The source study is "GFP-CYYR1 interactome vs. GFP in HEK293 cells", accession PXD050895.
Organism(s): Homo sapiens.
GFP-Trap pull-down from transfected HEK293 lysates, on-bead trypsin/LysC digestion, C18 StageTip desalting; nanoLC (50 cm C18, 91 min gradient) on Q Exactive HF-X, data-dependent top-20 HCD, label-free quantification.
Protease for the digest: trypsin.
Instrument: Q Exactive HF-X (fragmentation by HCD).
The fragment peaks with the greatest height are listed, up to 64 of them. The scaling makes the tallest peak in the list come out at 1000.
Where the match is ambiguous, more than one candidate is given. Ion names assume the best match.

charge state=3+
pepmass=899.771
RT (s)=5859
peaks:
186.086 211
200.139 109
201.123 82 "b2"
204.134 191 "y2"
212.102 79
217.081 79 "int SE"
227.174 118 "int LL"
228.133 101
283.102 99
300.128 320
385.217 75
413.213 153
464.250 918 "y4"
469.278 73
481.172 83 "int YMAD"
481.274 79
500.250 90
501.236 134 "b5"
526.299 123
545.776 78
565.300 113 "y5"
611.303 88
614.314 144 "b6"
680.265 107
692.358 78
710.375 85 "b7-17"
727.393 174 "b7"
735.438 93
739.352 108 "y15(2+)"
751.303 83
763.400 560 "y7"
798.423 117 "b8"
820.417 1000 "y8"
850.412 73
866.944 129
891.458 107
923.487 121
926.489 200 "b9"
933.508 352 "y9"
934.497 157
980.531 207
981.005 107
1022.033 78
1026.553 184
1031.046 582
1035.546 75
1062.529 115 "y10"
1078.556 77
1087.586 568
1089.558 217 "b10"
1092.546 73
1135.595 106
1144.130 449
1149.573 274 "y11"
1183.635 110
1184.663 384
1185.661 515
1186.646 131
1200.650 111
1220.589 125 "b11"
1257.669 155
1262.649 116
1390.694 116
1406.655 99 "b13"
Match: VTNGELLAQYMADAASELGPTTPYGK
Certainty: 99%
Chemical formula: C118H185N29O41S
Monoisotopic mass: 2696.3003 Da
Matched intensity: 44%
Cleavages seen: 17 of 25
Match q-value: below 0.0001
Protein match: Endophilin-B2 (SH3GLB2, Q9NR46)
Protein positions: 88-113
Precursor neutral mass: 2696.291 Da
Order taken from the database: V1-T2, N3-E5, A12-D13, P20-T21, P23-Y24, G25-K26